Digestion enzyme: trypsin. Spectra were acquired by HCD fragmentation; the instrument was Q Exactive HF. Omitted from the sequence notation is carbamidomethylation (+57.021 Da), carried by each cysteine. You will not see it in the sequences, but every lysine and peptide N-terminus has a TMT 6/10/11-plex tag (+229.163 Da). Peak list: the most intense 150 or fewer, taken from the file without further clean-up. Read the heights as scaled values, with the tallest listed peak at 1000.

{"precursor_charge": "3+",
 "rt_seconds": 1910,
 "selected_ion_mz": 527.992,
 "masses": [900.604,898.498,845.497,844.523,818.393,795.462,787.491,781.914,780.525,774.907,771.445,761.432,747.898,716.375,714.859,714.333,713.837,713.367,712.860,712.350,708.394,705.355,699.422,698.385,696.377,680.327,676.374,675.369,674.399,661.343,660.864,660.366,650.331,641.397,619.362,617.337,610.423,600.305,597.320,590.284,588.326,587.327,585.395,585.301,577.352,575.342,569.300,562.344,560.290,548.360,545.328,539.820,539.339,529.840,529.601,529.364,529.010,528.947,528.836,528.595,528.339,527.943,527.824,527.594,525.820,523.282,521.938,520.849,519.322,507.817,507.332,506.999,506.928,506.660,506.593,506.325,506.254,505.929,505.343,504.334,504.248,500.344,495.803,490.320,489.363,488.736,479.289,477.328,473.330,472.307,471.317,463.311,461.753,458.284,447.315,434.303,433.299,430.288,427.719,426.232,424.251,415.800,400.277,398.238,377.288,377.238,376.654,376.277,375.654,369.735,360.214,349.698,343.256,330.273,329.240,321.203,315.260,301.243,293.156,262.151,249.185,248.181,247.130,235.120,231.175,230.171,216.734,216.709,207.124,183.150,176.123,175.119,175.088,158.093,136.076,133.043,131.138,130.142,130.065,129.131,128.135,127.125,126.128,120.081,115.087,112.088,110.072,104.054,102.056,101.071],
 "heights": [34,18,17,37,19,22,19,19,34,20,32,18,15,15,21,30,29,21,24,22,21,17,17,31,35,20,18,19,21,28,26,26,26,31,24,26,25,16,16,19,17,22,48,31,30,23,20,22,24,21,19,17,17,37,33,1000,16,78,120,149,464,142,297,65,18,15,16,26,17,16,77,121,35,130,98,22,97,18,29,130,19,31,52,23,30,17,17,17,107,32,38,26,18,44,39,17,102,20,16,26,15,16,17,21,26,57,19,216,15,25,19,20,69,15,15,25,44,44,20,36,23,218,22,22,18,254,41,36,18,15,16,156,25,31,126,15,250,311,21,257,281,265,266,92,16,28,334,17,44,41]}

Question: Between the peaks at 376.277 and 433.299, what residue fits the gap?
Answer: Subtraction gives 57.022, which matches the residue mass of glycine (G) (57.021).

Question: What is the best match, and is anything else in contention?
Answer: VM(ox)VVLGPHAGK
P(correct): 99%

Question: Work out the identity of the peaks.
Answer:
m/z 104.05: M immonium
m/z 110.07: H immonium
m/z 126.13: tag reporter
m/z 127.13: tag reporter
m/z 128.14: tag reporter
m/z 129.13: tag reporter
m/z 130.14: tag reporter
m/z 131.14: tag reporter
m/z 230.17: cleaved tag
m/z 231.18: cleaved tag 13C
m/z 301.24: a1
m/z 321.20: y4(2+)
m/z 329.24: b1
m/z 369.74: y5(2+)
m/z 376.28: y1
m/z 398.24: y6(2+)
m/z 433.30: y2
m/z 434.30: y2 13C
m/z 495.80: y8-NH3(2+)
m/z 504.33: y3
m/z 506.66: precursor-CH4SO(3+)
m/z 507.00: precursor-CH4SO(3+) 13C
m/z 507.33: precursor-CH4SO(3+) 13C2
m/z 539.82: b8(2+)
m/z 545.33: y9-NH3(2+)
m/z 575.34: b3
m/z 641.40: y4
m/z 674.40: b4
m/z 780.53: b6-CH4SO
m/z 787.49: b5
m/z 795.46: y6
m/z 844.52: b6

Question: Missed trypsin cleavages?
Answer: Count: 0.

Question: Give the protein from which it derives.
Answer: G-patch domain and KOW motifs-containing protein (Gpkow, G3V8Z3), residues 433 to 443 (not unique: other genes encoding it, 1).